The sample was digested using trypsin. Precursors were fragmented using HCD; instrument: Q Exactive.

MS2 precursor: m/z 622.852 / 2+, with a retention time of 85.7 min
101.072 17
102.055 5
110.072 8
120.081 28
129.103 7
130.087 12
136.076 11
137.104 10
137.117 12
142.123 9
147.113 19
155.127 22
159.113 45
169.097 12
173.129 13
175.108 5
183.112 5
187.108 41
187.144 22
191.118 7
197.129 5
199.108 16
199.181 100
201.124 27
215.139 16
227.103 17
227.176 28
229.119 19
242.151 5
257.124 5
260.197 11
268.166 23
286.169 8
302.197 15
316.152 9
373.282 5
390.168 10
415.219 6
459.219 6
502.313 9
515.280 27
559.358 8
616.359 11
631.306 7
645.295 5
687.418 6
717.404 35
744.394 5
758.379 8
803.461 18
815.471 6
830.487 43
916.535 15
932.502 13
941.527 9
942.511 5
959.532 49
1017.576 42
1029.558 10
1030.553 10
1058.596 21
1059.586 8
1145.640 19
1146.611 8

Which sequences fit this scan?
{"VSVELTNSLFK[Label:13C(6)15N(2)]": "firm, 99%"}

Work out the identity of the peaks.
102.055: imm(E) | 120.081: imm(F) | 137.117: y1-H2O | 155.127: y1 | 159.113: a2 | 169.097: b2-H2O | 187.108: b2 | 268.166: b3-H2O | 302.197: y2 | 316.152: internal SVE | 415.219: b4 | 502.313: y4 | 616.359: y5 | 717.404: y6 | 830.487: y7 | 941.527: y8-H2O | 942.511: y8-NH3 | 959.532: y8 | 1058.596: y9 | 1145.640: y10

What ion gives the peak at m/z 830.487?
The signal at m/z 830.487 corresponds to y7, namely the last 7 residues (LTNSLFK), charge 1+.

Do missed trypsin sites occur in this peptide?
No.